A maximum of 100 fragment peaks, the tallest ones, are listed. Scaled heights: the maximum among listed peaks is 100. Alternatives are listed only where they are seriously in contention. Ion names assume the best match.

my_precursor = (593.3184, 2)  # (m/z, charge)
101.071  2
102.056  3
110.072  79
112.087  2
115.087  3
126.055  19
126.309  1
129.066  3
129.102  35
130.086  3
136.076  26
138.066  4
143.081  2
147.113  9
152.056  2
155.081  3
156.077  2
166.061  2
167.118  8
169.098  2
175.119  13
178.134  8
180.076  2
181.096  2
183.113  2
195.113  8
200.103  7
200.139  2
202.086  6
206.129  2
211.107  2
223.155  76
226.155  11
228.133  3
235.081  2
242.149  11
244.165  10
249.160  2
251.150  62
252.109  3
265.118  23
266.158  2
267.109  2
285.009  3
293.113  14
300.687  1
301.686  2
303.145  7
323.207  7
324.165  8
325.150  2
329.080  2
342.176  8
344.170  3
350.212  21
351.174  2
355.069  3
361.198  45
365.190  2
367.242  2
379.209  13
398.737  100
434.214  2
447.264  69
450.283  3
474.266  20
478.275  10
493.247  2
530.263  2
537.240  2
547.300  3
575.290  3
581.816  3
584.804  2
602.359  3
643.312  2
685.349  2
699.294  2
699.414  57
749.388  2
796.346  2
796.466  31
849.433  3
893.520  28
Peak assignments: {"175.12": "y1", "474.27": "y4", "602.36": "y5", "301.69": "y5++", "699.41": "y6", "350.21": "y6++", "796.47": "y7", "398.74": "y7++", "893.52": "y8", "447.26": "y8++", "293.11": "b2", "265.12": "a2", "584.80": "precursor-NH3++", "167.12": "PP-CO internal", "195.11": "PP internal", "226.16": "PK internal", "323.21": "PPK internal", "102.06": "immonium E", "112.09": "immonium R-NH3", "136.08": "immonium Y"}
Best candidate: YEPPPKPTTR (confidence 0.99)
Formula: C54H84N14O16
Error: +2.8 ppm
Backbone bonds with an ion: 6 of 9
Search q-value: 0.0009
Protein: 26S proteasome regulatory subunit 4 homolog (rpt-2, F5HCG6)
Protein positions: 27-36
Species: Neurospora crassa
Order taken from the database: Y1-E2, P7-T9

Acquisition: Sample origin: Neurospora crassa. Recorded for this sample: strain: FGSC 2489; genotype: wild type; medium: Vogel's salts, pre-grown on 2% sucrose; treatment: glucomannodextrins; dose: 2 mM; time: 2 minute. The proteins underwent trypsin digestion. Spectra from Q Exactive.